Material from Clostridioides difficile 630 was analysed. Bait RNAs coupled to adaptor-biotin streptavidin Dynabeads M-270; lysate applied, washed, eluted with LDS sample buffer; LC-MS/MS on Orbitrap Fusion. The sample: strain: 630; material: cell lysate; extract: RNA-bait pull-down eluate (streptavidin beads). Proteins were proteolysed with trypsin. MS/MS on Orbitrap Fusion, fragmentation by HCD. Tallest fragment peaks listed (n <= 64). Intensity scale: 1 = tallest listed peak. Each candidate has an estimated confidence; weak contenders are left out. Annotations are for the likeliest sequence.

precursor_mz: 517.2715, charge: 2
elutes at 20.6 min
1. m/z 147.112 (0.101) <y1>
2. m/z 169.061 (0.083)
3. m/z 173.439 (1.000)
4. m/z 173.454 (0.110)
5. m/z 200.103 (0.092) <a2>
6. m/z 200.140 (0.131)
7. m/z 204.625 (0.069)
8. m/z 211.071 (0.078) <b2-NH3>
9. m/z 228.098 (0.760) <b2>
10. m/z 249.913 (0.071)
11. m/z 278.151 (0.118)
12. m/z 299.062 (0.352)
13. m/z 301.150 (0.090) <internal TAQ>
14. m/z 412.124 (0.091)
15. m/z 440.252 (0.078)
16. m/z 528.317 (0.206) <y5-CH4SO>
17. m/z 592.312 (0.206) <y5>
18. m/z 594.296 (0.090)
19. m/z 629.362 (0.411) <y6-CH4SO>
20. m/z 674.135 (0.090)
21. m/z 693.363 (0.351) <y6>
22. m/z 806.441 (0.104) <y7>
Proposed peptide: [+42.0106]-ANITAQM[+15.9949]VK - confident, 99%
Modifications: acetylation on the N-terminus and oxidation on M7
Precursor mass error: +1.0 ppm
Backbone bonds with an ion: 4 of 8
Protein: Elongation factor Ts (tsf, Q185S9)
Position in protein: 2-10
Organism: Clostridioides difficile
Observed mass: 1032.528 Da